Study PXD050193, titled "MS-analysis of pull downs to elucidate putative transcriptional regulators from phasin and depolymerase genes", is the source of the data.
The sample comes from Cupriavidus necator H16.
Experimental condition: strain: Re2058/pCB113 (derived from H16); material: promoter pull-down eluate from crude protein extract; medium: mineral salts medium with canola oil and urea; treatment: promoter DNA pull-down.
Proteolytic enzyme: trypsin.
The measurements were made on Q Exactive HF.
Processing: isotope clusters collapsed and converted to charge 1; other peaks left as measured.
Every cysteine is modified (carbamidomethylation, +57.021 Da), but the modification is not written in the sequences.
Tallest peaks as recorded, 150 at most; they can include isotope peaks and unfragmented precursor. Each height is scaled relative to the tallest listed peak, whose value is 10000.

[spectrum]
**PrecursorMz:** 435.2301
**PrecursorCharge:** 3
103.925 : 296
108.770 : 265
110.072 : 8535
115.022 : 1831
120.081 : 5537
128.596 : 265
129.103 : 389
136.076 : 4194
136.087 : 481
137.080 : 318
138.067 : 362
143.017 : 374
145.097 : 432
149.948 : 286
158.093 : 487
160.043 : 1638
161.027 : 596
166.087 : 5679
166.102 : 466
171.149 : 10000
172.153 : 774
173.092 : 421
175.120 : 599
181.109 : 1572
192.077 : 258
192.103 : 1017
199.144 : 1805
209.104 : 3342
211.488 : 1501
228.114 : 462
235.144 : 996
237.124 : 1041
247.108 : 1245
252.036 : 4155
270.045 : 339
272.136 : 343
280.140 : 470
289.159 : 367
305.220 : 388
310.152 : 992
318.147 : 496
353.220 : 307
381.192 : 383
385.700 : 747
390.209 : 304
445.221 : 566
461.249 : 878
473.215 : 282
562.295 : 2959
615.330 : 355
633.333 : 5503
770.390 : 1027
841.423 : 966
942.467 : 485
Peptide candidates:
1. VVYTAHATATGGR (confidence 99%)
Modified residues: none
Calculated monoisotopic mass: 1302.6680 Da
Backbone bonds with an ion: 10 of 12
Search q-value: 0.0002
Protein match: Organic hydroperoxide resistance protein (ohr, Q0K4W6)
Location: 6-18
Organism: Cupriavidus necator
Observed mass: 1302.668 Da
Order not shown by the fragments: none
Annotation: 171.149 a2, 110.072 H immonium, 633.333 y7, 136.076 Y immonium, 209.104 int. AH, 562.295 y6, 199.144 b2, 181.109 int. AH-CO, 770.390 y8, 310.152 int. TAH, 841.423 y9, 461.249 y5, 172.153 a2 isotope, 385.700 y8++, 175.120 y1, 158.093 y1-NH3, 942.467 y10, 280.140 int. AHA, 145.097 int. TA-CO, 173.092 int. TA, 289.159 y3, 615.330 y7-H2O, 272.136 y3-NH3, 137.080 Y immonium isotope, 390.209 y4, 473.215 int. YTAH